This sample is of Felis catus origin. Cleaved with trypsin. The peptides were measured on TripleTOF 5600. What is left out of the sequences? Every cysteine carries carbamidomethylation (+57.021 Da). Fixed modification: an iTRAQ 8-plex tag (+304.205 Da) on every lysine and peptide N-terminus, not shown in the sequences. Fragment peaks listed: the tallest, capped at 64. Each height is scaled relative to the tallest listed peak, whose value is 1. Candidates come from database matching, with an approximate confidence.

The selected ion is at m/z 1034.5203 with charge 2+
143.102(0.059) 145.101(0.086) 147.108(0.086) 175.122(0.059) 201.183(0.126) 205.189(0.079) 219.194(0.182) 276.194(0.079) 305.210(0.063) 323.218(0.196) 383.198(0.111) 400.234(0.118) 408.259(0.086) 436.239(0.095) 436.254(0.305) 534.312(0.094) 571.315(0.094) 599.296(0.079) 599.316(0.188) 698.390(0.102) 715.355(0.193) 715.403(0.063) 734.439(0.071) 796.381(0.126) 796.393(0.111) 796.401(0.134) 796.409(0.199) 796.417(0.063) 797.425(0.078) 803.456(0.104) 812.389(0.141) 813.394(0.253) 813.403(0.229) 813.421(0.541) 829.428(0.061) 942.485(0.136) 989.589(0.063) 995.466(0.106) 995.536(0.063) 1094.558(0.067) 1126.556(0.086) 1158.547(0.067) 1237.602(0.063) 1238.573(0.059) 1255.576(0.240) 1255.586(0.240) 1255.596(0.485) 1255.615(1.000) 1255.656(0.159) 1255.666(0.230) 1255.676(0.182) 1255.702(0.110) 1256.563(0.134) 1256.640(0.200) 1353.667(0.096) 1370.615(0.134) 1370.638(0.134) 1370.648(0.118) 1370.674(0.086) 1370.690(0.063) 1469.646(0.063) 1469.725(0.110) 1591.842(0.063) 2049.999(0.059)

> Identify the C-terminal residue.
R, that is, arginine.

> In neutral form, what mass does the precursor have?
2067.026 Da, obtained as 2 × (m/z − 1.00728).

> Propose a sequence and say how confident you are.
MYVDPSEINPSMPQR
Confidence: 0.99

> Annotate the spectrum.
m/z 175.122: y1
m/z 383.198: y3-NH3
m/z 400.234: y3
m/z 408.259: a1
m/z 436.254: b1
m/z 571.315: a2
m/z 599.316: b2
m/z 698.390: b3
m/z 715.355: y6
m/z 813.403: b4
m/z 942.485: y8
m/z 1126.556: b7
m/z 1158.547: y10
m/z 1237.602: y11-H2O
m/z 1238.573: y11-NH3
m/z 1255.615: y11
m/z 1353.667: b9
m/z 1370.638: y12
m/z 1469.725: y13

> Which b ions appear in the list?
b1, b2, b3, b4, b7 and b9.

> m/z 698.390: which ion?
m/z 698.390 is assigned as b3, that is, the first 3 residues (MYV), charge 1+.